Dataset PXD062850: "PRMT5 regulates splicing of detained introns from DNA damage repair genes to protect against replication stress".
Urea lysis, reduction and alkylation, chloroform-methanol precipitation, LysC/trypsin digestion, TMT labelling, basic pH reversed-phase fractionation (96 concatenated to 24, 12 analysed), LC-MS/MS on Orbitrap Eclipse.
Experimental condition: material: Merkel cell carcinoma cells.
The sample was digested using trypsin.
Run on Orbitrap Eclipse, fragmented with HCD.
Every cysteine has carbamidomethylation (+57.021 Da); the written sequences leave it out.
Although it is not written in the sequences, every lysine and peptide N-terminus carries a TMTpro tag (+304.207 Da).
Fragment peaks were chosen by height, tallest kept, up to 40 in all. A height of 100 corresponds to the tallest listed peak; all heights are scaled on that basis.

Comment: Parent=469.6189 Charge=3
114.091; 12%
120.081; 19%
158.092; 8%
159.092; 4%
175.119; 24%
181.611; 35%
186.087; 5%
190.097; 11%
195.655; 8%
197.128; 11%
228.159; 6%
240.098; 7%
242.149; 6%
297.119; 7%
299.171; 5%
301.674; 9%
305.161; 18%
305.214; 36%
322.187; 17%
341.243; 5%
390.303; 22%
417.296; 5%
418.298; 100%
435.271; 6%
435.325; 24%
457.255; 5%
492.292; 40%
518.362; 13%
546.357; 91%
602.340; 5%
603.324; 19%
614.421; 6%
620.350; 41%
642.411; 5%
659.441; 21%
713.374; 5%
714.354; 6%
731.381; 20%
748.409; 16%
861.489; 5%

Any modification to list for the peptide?
No modifications to list.

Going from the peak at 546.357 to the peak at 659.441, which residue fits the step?
The two peaks differ by 113.084; this matches leucine or isoleucine (L/I), residue mass 113.084.

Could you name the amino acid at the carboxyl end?
R (arginine).

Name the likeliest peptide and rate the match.
#1 LQLQQGLFR [0.99]

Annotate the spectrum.
120.081: imm F | 158.092: y1-NH3 | 175.119: y1 | 186.087: internal QG | 242.149: internal QL | 299.171: internal QGL | 305.161: y2-NH3 | 305.214: whole tag | 322.187: y2 | 390.303: a1 | 418.298: b1 | 435.271: y3 | 492.292: y4 | 518.362: a2 | 546.357: b2 | 603.324: y5-NH3 | 620.350: y5 | 642.411: b3-NH3 | 659.441: b3 | 731.381: y6-NH3 | 748.409: y6 | 861.489: y7

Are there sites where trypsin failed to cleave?
The peptide contains none.

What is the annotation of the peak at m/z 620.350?
It is y5 at m/z 620.350: the last 5 residues (QGLFR), charge 1+.

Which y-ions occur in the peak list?
y1, y2, y3, y4, y5, y6 and y7.

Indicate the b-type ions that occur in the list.
b1, b2 and b3.